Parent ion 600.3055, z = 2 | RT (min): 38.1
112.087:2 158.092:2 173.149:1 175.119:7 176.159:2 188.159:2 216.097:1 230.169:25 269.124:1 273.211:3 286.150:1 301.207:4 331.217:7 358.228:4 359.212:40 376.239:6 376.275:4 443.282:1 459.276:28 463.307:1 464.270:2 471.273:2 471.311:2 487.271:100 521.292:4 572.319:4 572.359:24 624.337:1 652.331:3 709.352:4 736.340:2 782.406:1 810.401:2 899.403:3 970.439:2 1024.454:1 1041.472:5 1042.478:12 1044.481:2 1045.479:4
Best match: [TMT6plex]-AYGMGTSQR
ID confidence: 90%
Modifications: a TMT 6/10/11-plex tag on the N-terminus | Molecular formula: C47[13C]4H83N14[15N]O16S | Precursor mass error: -0.2 ppm | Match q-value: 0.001 | Peptide ends: one end was not made by the enzyme
Fragment assignments: {"whole tag": 230.169, "y1": 175.119, "b3": 521.292, "b1": 301.207, "b5": 709.352, "y8": 899.403, "b4": 652.331, "a1": 273.211, "y7": 736.340, "y1-NH3": 158.092, "b6": 810.401, "immonium R-NH3": 112.087, "b2": 464.270, "a6": 782.406, "a4": 624.337, "y2-NH3": 286.150}

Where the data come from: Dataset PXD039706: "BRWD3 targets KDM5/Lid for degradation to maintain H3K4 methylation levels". The sample under study is from Drosophila melanogaster. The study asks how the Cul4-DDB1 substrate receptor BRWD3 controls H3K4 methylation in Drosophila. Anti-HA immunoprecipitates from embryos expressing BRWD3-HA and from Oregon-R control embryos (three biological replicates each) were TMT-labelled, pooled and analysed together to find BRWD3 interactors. Experimental condition: material: embryos; time: 18-24 h after egg laying; extract: anti-HA immunoprecipitation; mixed conditions: BRWD3-HA IP and Oregon-R control IP, 3 replicates each. The peptides come from proteins digested with trypsin. Peptides were fragmented with HCD and the spectra were recorded on Orbitrap Fusion.